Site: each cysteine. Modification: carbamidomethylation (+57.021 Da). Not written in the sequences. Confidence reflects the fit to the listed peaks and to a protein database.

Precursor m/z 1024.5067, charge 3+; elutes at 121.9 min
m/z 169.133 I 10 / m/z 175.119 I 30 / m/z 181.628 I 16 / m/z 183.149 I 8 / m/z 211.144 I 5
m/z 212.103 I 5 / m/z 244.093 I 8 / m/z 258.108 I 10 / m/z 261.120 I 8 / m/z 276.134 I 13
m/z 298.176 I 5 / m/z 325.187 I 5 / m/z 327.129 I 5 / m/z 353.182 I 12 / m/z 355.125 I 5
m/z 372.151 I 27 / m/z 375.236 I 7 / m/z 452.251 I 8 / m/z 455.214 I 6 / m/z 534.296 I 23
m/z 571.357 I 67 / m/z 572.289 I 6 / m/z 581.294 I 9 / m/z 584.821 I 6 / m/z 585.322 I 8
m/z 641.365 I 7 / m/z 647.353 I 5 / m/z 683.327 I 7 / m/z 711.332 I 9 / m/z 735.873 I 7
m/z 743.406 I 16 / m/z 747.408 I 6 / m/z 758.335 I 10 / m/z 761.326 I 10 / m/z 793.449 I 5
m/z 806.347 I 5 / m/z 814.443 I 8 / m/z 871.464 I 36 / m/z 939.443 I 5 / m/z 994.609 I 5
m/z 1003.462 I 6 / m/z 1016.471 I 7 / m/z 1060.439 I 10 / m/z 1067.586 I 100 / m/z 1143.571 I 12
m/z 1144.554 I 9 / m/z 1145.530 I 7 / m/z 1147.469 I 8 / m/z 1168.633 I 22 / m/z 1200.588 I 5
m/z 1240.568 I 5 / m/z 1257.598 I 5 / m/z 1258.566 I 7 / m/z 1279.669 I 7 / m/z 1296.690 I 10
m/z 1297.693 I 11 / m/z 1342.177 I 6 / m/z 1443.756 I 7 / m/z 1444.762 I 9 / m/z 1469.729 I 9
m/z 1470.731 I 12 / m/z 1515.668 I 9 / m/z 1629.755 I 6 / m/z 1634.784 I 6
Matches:
- N(+0.98)GAQPLEDLDGFQELFQTPVGAGDPVTVR (0.95)
Formula: C135H207N35O47; Monoisotopic mass: 3070.4884 Da; Precursor mass error: +3.2 ppm; Explained intensity: 68%; Bond coverage: 16 of 28
Peak identities: y1 (175.12), PL-CO internal (183.15), PL internal (211.14), b3 (244.09), QE internal (258.11), FQ internal (276.13), TPV internal (298.18), PVGA internal (325.19), b4-NH3 (355.13), b4 (372.15), y3 (375.24), PLED internal (455.21), y11^2+ (534.30), y5 (571.36), y12^2+ (584.82), y12^2+ isotope (585.32), PLEDLD internal (683.33), b7 (711.33), y7 (743.41), y8 (814.44), y9 (871.46), b9 (939.44), y11 (1067.59), y12 (1168.63), b12 (1258.57), y13-NH3 (1279.67), y13 (1296.69), y13 isotope (1297.69), y25-NH3^2+ (1342.18), y14 (1443.76), y14 isotope (1444.76), y28-H2O^2+ (1469.73), b14 (1515.67)

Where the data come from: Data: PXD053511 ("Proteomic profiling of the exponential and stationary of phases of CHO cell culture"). The origin of the sample is Cricetulus griseus. Sample details: strain: CHO-K1GS (non-antibody producing); material: cell pellet; medium: CD FortiCHO with 4 mM L-glutamine; treatment: cycloheximide before harvest; dose: 100 µg/ml for 5 min; time: 96 h (exponential phase). Enzymatic digestion was performed using trypsin. Spectra were acquired by HCD fragmentation; the instrument was Orbitrap Eclipse.